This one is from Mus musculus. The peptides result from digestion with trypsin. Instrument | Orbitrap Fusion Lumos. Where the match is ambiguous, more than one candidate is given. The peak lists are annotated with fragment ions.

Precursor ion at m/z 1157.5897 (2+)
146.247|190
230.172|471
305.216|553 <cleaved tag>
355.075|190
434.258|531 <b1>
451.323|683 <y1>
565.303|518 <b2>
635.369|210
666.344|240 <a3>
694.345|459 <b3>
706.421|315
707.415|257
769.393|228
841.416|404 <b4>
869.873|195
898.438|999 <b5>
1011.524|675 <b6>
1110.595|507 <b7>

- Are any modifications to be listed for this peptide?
  Yes, report a TMTpro tag on the N-terminus, carbamidomethylation on C10 and a TMTpro tag on K14.

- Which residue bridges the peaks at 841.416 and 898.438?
  The two peaks differ by 57.022; this matches glycine (G), residue mass 57.021.

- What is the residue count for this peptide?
  Peptide length = 14 residues.

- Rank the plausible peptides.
  (tmtpro)-EMEFGIVYSC(cam)VEDK(tmtpro)
P(correct): 99%

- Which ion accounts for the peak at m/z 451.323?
  m/z 451.323 is y1: the last residue (K), charge 1+.

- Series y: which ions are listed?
  y1.

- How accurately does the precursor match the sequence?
  Calculated m/z 1157.5832 implies an error of +5.6 ppm.

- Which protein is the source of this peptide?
  Inositol monophosphatase 1 (Impa1, O55023), residues 116 to 129.